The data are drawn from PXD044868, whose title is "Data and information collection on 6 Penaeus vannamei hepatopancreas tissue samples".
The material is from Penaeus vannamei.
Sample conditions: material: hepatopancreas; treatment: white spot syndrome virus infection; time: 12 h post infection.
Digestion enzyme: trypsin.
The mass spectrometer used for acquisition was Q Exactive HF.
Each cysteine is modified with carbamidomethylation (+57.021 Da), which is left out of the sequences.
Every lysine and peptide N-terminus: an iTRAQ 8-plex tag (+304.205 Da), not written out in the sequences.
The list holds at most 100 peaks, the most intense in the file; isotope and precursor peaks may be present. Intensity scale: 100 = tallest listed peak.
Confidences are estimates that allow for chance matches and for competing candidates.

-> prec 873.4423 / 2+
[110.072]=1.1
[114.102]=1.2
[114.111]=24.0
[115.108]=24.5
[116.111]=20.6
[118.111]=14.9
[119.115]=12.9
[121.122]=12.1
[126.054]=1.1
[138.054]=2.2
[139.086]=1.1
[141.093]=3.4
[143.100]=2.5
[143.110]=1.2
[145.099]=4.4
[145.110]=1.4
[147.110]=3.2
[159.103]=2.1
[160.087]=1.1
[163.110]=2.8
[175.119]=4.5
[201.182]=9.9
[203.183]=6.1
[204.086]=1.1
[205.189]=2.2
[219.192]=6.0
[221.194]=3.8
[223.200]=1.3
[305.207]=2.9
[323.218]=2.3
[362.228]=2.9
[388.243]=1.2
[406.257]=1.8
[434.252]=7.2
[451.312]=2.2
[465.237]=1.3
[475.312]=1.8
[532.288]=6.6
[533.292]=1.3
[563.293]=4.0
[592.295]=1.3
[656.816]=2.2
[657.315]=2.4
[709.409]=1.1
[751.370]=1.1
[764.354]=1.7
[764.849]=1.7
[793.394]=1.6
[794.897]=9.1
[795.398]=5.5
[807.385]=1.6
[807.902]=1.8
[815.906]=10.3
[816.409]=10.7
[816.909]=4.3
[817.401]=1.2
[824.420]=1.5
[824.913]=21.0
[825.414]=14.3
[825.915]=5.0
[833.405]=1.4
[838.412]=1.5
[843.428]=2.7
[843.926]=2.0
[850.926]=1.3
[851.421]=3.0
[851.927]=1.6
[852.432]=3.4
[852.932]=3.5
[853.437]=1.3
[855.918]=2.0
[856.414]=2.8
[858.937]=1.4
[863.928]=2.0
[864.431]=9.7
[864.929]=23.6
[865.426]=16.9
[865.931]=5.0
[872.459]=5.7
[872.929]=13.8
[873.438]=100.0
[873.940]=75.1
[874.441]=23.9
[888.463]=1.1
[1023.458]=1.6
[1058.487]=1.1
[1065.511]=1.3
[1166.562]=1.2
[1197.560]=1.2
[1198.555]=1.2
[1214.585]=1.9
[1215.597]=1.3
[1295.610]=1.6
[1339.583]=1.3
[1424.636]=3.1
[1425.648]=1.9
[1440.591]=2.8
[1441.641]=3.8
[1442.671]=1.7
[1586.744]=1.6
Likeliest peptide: EETSSGYRPYRP [very strong]
Modified residues: only the fixed ones | Calculated mass: 1744.8687 Da | Error: +0.8 ppm | Explained intensity: 67% | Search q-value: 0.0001 | Protein's organism: Penaeus vannamei | Cleavage: one end was not made by the enzyme | Order not shown by the fragments: T3-S4, G6-Y7, P9-R11
Peak annotations: 873.44 = precursor^2, 873.94 = precursor^2 13C, 115.11 = reporter ion, 114.11 = reporter ion, 874.44 = precursor^2 13C2, 864.93 = precursor-NH3^2, 116.11 = reporter ion, 865.43 = precursor-NH3^2 13C, 118.11 = reporter ion, 119.12 = reporter ion, 121.12 = reporter ion, 816.41 = b11^2 13C, 815.91 = b11^2, 864.43 = precursor-H2O^2, 434.25 = b1, 532.29 = y4, 865.93 = precursor-NH3^2 13C2, 816.91 = b11^2 13C2, 563.29 = b2, 657.32 = y11^2 13C, 656.82 = y11^2, 1214.59 = b8, 406.26 = a1, 807.39 = b11-NH3^2, 1295.61 = y11-NH3, 838.41 = b5, 533.29 = y4 13C, 592.30 = y10^2, 1065.51 = y9-NH3, 1215.60 = b8 13C, 1198.56 = b8-NH3 13C, 1166.56 = y10-NH3, 1197.56 = b8-NH3, 114.10 = reporter ion, 751.37 = b4, 1058.49 = b7